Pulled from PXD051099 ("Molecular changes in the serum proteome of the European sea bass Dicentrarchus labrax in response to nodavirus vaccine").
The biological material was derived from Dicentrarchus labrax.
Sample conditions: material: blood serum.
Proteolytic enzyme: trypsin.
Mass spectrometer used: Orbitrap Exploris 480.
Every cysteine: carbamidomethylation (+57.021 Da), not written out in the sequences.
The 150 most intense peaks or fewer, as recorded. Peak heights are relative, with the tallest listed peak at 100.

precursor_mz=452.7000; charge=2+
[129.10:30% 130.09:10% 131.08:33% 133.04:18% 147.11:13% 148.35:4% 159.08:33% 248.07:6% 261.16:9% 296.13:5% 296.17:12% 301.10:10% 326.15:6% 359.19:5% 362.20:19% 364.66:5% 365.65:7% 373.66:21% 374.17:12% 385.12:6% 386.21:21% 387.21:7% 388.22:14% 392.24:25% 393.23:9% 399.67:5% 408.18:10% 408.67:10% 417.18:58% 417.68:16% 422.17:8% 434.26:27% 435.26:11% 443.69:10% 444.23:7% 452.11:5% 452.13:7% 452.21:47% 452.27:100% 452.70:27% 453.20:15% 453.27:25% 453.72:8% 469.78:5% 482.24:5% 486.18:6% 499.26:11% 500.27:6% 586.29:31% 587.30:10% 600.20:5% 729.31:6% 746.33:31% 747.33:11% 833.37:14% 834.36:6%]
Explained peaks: 417.18 -> y7++; 159.08 -> b2; 131.08 -> a2; 746.33 -> y6; 586.29 -> y5; 129.10 -> y1-H2O; 373.66 -> y6++; 362.20 -> y3; 133.04 -> imm(C(cam)); 417.68 -> y7++ isotope; 833.37 -> y7; 147.11 -> y1; 374.17 -> y6++ isotope; 499.26 -> y4; 747.33 -> y6 isotope; 587.30 -> y5 isotope; 301.10 -> b3-H2O; 408.18 -> y7-H2O++; 408.67 -> y7-NH3++; 130.09 -> y1-NH3; 261.16 -> y2; 500.27 -> y4 isotope; 248.07 -> internal SC; 326.15 -> internal SHT; 729.31 -> y6-NH3; 482.24 -> y4-NH3
What it could be:
- ASCSHTNK	99%
Mods: only the fixed ones | Calculated mass: 903.3869 Da | Precursor mass error: -1.6 ppm | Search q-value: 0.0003 | Source protein: Fucose binding lectin (B5AXH0) | Protein positions: 204-211 | Residues the ladder does not order: none